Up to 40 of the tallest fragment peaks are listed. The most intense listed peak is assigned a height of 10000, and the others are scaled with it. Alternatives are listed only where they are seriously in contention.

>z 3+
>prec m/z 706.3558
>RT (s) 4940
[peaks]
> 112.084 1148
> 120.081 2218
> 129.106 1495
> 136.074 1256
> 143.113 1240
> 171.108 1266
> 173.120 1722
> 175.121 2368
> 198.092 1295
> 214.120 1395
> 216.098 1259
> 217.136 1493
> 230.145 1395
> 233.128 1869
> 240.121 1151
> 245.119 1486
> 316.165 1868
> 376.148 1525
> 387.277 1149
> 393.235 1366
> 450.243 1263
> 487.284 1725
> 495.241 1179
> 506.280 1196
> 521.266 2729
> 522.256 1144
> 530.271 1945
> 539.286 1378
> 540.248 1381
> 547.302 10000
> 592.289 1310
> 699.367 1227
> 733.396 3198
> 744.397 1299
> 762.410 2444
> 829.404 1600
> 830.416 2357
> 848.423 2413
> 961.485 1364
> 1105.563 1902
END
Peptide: [-17.0265]-QLVNTASDSLSGLDSVPFAGR 90%
Modifications: cyclisation to pyroglutamate on the N-terminus
Calculated mass: 2116.0437 Da
Intensity explained: 51%
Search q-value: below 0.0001
Order not fixed by the main ion series: Q1-T5, A6-L10, S11-L13, S15-V16, F18-G20
Fragment assignments: 120.081: imm(F) | 175.121: y1 | 214.120: VN internal | 216.098: NT internal | 316.165: PFA internal | 450.243: y4 | 521.266: b5-18 | 522.256: b5-17 | 530.271: y5-17 | 539.286: b5 | 547.302: y5 | 733.396: y7 | 830.416: y8-18 | 848.423: y8 | 1105.563: y11

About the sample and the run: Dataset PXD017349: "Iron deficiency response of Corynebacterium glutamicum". Source organism: Corynebacterium glutamicum ATCC 13032. Sample conditions: strain: ATCC 13032; genotype: wild type; material: cells; medium: glucose minimal medium; time: late exponential phase; treatment: regular iron; dose: 36 µM iron. The enzyme used for digestion was trypsin. Instrument | TripleTOF 6600.